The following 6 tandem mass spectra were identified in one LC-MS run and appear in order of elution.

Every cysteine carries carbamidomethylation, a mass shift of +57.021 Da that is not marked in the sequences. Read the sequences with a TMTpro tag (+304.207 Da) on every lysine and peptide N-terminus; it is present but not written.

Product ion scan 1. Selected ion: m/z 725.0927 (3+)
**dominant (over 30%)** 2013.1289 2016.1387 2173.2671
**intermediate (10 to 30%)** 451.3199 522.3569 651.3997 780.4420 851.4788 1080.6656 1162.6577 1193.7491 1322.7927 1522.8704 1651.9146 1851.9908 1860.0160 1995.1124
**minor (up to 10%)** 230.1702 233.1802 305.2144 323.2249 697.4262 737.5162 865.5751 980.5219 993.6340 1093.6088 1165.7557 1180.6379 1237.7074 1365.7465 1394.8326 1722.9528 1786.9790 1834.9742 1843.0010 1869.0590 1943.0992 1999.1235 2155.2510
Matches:
- KQQSLEAEEAK: near certain, 99%
Ions assigned: y1 at 451.3199 | y2 at 522.3569 | y3 at 651.3997 | y4 at 780.4420 | y5 at 851.4788 | y6 at 980.5219 | y7 at 1093.6088 | y8 at 1180.6379 | b1 at 737.5162 | b2 at 865.5751 | b3 at 993.6340 | b4 at 1080.6656 | b5 at 1193.7491 | b6 at 1322.7927 | b8 at 1522.8704 | b9 at 1651.9146 | b10 at 1722.9528 | a5 at 1165.7557 | precursor at 2173.2671 | tag ion at 305.2144

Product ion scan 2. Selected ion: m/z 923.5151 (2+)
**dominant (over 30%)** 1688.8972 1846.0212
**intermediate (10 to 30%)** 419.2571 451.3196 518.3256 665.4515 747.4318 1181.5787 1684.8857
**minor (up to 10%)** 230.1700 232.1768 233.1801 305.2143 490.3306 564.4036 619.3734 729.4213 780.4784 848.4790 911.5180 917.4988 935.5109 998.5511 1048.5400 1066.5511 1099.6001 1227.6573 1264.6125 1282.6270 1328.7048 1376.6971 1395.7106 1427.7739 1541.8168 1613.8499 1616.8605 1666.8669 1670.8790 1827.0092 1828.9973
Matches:
- NVTQTSMDTLK: near certain, 99%
Ions assigned: y1 at 451.3196 | y2 at 564.4036 | y3 at 665.4515 | y4 at 780.4784 | y5 at 911.5180 | y6 at 998.5511 | y7 at 1099.6001 | y8 at 1227.6573 | y9 at 1328.7048 | y10 at 1427.7739 | b1 at 419.2571 | b2 at 518.3256 | b3 at 619.3734 | b4 at 747.4318 | b5 at 848.4790 | b6 at 935.5109 | b7 at 1066.5511 | b8 at 1181.5787 | b9 at 1282.6270 | b10 at 1395.7106 | b4-H2O at 729.4213 | b6-H2O at 917.4988 | b7-H2O at 1048.5400 | b9-H2O at 1264.6125 | a2 at 490.3306 | precursor at 1846.0212 | tag ion at 305.2143

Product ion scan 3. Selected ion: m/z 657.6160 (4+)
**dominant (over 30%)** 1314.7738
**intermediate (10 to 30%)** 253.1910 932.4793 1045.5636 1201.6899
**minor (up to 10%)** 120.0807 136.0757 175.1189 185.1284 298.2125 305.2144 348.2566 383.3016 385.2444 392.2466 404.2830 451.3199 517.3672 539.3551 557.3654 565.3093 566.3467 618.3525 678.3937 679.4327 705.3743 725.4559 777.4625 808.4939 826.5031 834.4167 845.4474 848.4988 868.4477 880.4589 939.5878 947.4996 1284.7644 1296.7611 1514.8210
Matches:
- SPTDEITNLVPSVQYLDK: very likely, 90%
Ions assigned: y1 at 451.3199 | y2 at 566.3467 | y3 at 679.4327 | b1 at 392.2466 | b4 at 705.3743 | b5 at 834.4167 | b6 at 947.4996 | y8-H2O++ at 618.3525 | imm. Y at 136.0757 | tag ion at 305.2144

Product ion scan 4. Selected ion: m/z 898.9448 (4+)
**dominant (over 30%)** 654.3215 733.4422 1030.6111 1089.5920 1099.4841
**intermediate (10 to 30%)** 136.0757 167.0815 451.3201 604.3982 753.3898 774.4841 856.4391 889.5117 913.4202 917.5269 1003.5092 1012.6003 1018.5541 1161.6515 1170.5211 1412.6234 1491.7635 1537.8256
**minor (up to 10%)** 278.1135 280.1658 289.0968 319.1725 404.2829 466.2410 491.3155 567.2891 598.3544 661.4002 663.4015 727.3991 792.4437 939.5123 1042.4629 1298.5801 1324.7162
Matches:
- VSLEPSIMYNVTELNSVNQAGECVSTFGSR: near certain, 99%
Ions assigned: y3 at 319.1725 | y4 at 466.2410 | y5 at 567.2891 | y6 at 654.3215 | y7 at 753.3898 | y8 at 913.4202 | y9 at 1042.4629 | y10 at 1099.4841 | y11 at 1170.5211 | y12 at 1298.5801 | y13 at 1412.6234 | b1 at 404.2829 | b2 at 491.3155 | b3 at 604.3982 | b4 at 733.4422 | b6 at 917.5269 | b7 at 1030.6111 | b8 at 1161.6515 | b9 at 1324.7162 | b11 at 1537.8256 | b7-H2O at 1012.6003 | YN internal at 278.1135 | imm. Y at 136.0757
Looks chimeric with: WLGLDEACQLAQFEEM[+15.9949]K [z=3] - y1 at 451.3201 | y2 at 598.3544 | b3 at 661.4002 | y3 at 727.3991 | b4 at 774.4841 | y4 at 856.4391 | b5 at 889.5117 | y5 at 1003.5092 | b6 at 1018.5541 | b7 at 1089.5920

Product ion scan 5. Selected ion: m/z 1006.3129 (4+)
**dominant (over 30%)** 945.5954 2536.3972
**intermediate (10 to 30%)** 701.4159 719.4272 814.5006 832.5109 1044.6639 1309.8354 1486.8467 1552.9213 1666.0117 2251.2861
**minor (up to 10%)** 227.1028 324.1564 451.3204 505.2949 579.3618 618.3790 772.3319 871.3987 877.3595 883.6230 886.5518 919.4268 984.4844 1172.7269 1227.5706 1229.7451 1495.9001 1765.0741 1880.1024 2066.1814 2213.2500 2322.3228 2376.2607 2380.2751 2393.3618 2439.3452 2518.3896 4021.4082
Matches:
- AEITLLVQGQEPPEFWDVLGGEPSEIKK: near certain, 99%
Ions assigned: y1 at 451.3204 | y2 at 883.6230 | y6 at 1309.8354 | y8 at 1495.9001 | y9 at 1552.9213 | y10 at 1666.0117 | y11 at 1765.0741 | y12 at 1880.1024 | y13 at 2066.1814 | y14 at 2213.2500 | y16 at 2439.3452 | y17 at 2536.3972 | b2 at 505.2949 | b3 at 618.3790 | b4 at 719.4272 | b5 at 832.5109 | b6 at 945.5954 | b7 at 1044.6639 | b8 at 1172.7269 | b9 at 1229.7451 | b11 at 1486.8467 | y17-H2O at 2518.3896 | b4-H2O at 701.4159 | b5-H2O at 814.5006 | EP internal at 227.1028 | EPP internal at 324.1564 | PPEFWD internal at 772.3319

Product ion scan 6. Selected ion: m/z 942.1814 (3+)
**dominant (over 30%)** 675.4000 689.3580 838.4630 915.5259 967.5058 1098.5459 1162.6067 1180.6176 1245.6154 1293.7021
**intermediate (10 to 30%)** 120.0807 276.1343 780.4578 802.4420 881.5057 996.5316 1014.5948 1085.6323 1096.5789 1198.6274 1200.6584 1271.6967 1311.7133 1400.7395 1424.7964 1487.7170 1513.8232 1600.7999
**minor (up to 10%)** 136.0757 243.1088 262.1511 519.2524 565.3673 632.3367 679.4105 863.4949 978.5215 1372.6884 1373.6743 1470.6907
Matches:
- FLGGTTDTTILEADAVLLGLQESR: near certain, 99%
Ions assigned: y2 at 262.1511 | y4 at 519.2524 | y5 at 632.3367 | y6 at 689.3580 | y7 at 802.4420 | y8 at 915.5259 | y9 at 1014.5948 | y10 at 1085.6323 | y11 at 1200.6584 | y12 at 1271.6967 | y13 at 1400.7395 | y14 at 1513.8232 | b2 at 565.3673 | b4 at 679.4105 | b5 at 780.4578 | b6 at 881.5057 | b7 at 996.5316 | b9 at 1198.6274 | b10 at 1311.7133 | b11 at 1424.7964 | b6-H2O at 863.4949 | b7-H2O at 978.5215 | b9-H2O at 1180.6176 | b10-H2O at 1293.7021 | imm. F at 120.0807

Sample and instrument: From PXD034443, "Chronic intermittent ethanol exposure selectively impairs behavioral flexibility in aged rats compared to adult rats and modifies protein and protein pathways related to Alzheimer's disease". The analysed material came from Rattus norvegicus. The sample: material: hippocampus; time: aged (70 weeks old at start); tmt mix: ethanol gavage and water gavage rats; fraction: 3. The sample was digested using trypsin. Spectra were acquired on Q Exactive HF.